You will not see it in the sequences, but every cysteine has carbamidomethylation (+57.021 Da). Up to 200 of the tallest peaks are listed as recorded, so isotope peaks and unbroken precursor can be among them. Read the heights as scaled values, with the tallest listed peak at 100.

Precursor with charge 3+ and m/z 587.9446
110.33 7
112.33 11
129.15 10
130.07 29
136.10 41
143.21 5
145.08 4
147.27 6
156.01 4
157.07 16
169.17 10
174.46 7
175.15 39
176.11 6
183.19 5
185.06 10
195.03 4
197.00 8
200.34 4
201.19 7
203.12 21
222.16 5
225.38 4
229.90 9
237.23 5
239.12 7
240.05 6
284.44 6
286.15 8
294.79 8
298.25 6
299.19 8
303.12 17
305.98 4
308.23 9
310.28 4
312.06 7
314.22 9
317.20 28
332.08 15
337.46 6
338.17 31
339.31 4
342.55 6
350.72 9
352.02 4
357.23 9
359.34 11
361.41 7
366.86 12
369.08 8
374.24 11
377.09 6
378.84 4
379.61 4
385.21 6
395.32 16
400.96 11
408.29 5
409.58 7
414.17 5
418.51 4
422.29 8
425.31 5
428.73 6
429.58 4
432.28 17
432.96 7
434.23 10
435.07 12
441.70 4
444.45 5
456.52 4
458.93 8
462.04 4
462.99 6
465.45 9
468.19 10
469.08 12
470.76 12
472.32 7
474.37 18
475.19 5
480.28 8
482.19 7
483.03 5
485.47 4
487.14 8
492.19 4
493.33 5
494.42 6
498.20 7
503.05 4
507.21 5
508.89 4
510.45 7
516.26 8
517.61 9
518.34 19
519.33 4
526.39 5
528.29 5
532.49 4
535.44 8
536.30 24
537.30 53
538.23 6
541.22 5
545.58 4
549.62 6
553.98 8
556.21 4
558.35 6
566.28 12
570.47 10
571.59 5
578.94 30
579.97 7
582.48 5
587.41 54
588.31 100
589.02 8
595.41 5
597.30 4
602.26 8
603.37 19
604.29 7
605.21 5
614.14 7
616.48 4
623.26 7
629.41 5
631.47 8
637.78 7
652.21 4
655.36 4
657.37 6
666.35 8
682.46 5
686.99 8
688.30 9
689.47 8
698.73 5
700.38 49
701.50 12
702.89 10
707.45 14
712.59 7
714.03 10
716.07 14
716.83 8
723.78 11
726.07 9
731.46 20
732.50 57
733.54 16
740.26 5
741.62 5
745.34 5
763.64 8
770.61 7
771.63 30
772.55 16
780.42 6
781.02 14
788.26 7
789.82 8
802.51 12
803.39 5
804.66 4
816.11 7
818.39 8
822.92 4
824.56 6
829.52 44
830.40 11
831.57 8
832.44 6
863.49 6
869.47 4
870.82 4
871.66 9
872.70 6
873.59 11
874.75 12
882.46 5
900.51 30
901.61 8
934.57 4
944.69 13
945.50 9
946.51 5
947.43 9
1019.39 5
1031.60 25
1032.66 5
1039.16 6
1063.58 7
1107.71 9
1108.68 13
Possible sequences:
1) TTEADHYAAAQELWR: high
Mass error: +0.1 ppm
Share of listed intensity explained: 15%
From protein: Methionine--tRNA ligase (metG, A0AAX3WCV8)
Measured neutral mass: 1760.812 Da
Residues whose order the peaks leave open: A4-D5, L13-W14
Peak assignments: y1 = 175.15; y3 = 474.37; y4 = 603.37; y5 = 731.46; y6 = 802.51; y7 = 873.59; y9 = 1107.71; y12^2 = 716.07; y13^2 = 780.42; b2 = 203.12; b5 = 518.34; b6 = 655.36; b7 = 818.39; b10 = 1031.60; b10^2 = 516.26; b3-18 = 314.22; b4-18 = 385.21; immonium Y = 136.10; y3 isotope = 475.19; b5 isotope = 519.33; y4 isotope = 604.29; y6 isotope = 803.39; b10 isotope = 1032.66

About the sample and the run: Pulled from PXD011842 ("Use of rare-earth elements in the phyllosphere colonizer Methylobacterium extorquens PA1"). The sample was sourced from Methylorubrum extorquens PA1. Recorded for this sample: strain: PA1; material: bacterial cells. The peptides come from proteins digested with trypsin. How were the spectra acquired? On Orbitrap Fusion, using HCD. Fragments were measured at unit resolution, so match them within 0.5 m/z.